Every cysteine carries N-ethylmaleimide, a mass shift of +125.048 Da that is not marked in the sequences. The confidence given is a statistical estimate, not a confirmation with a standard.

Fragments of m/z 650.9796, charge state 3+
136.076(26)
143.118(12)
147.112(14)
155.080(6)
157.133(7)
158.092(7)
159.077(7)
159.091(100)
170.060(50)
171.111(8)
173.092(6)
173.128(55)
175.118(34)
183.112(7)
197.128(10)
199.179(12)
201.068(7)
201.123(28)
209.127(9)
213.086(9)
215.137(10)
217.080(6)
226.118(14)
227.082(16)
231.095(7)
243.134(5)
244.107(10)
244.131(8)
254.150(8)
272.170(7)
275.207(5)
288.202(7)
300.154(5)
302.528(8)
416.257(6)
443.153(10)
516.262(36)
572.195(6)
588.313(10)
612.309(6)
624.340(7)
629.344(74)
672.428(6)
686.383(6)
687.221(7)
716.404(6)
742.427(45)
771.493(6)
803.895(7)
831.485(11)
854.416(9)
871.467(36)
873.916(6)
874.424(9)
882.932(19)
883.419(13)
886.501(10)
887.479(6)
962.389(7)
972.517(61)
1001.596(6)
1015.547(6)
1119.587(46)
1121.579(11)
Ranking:
1) WGTDEDKFTEILCLR [almost certain]
Modified residues: only the fixed ones
Theoretical neutral mass: 1949.9193 Da
Error: -1.2 ppm
Explained intensity: 56%
Species: Rattus norvegicus
Ion assignments:
| m/z | ion |
|---|---|
| 175.118 | y1 |
| 288.202 | y2 |
| 516.262 | y3 |
| 629.344 | y4 |
| 742.427 | y5 |
| 871.467 | y6 |
| 972.517 | y7 |
| 1119.587 | y8 |
| 624.340 | y9²⁺ |
| 803.895 | y12²⁺ |
| 854.416 | y13²⁺ |
| 882.932 | y14²⁺ |
| 244.107 | b2 |
| 158.092 | y1-NH3 |
| 612.309 | y4-NH3 |
| 873.916 | y14-H2O²⁺ |
| 874.424 | y14-NH3²⁺ |
| 962.389 | b8-NH3 |
| 159.077 | internal GT |
| 213.086 | internal TE-H2O |
| 215.137 | internal EI-CO |
| 217.080 | internal TD |
| 231.095 | internal TE |
| 243.134 | internal EI |
| 244.131 | internal DK |
| 159.091 | imm W |

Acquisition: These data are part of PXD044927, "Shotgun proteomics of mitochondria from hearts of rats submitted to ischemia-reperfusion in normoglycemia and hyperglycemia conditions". Sample species: Rattus norvegicus. Recorded for this sample: material: cardiac mitochondria; treatment: ex vivo ischemia-reperfusion; medium: hyperglycemic Krebs-Henseleit buffer. For digestion, trypsin was used. Spectrometer: Q Exactive HF.